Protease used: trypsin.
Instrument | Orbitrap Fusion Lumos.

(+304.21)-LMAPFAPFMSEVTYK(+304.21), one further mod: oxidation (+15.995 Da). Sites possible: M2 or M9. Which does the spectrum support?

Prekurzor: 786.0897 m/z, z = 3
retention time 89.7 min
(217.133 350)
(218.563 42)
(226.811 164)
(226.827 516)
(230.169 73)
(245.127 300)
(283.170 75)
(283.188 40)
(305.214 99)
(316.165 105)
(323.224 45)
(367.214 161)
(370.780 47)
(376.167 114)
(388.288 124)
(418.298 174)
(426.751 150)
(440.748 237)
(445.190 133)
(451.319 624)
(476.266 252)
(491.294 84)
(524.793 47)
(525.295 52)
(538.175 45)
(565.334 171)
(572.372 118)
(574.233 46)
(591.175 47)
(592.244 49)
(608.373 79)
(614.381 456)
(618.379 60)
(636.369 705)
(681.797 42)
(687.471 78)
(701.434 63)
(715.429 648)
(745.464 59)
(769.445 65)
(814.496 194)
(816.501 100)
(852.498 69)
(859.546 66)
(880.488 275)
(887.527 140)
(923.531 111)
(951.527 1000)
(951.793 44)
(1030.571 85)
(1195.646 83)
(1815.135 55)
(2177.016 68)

M2 accounts for b3+ at 636.369, b5+ at 880.488 and b6+ at 951.527, which M9 cannot do. The location is M2: (+304.21)-LM(+15.99)APFAPFMSEVTYK(+304.21).

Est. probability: 99%
Ions assigned:
y1+	451.32
y2+	614.38
y3+	715.43
y4+	814.50
y6+	1030.57
b1+	418.30
b2+	565.33
b3+	636.37
b5+	880.49
b6+	951.53
b8+	1195.65
b3-CH4SO+	572.37
b6-CH4SO+	887.53
a3+	608.37
a5+	852.50
a6+	923.53
internal PF-CO	217.13
internal PF	245.13
internal APF	316.17
internal PFM	376.17
internal PFMSE	592.24
intact tag	305.21